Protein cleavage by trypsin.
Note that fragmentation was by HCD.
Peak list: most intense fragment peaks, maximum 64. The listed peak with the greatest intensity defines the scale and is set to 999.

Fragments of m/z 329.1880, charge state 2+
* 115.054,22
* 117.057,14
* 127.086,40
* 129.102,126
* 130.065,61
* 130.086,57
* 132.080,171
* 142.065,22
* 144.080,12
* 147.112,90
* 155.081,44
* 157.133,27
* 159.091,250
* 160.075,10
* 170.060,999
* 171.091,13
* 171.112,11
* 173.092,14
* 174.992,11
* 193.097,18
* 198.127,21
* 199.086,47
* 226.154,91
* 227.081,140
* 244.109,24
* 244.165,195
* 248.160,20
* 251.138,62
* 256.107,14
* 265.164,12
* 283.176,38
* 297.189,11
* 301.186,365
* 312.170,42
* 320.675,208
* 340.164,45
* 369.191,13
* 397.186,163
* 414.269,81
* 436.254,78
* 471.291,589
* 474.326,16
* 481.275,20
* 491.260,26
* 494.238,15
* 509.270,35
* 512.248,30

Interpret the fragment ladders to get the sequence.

The neutral mass is 656.361 Da for the 2+ precursor at m/z 329.1880.

We read the y series from the C-terminus, starting from water plus a proton (19.018):
y1 147.112: +128.094 = K
y2 244.165: +97.053 = P
y3 301.186: +57.021 = G
y4 414.269: +113.083 = L/I
y5 471.291: +57.022 = G
Spacing between the final y ion and MH+: 186.08 = W

Assigned peptide WGLGPK, theoretical mass 656.365 Da. The ladders do not distinguish L from I.

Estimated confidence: firm
Identified fragments:
| m/z | ion |
|---|---|
| 471.291 | y5 |
| 301.186 | y3 |
| 159.091 | imm W |
| 320.675 | p-NH3^2+ |
| 244.165 | y2 |
| 129.102 | y1-H2O |
| 226.154 | y2-H2O |
| 147.112 | y1 |
| 414.269 | y4 |
| 130.086 | y1-NH3 |
| 155.081 | GP internal |
| 127.086 | GP-CO internal |
| 283.176 | y3-H2O |
| 244.109 | b2 |
| 171.112 | GL internal |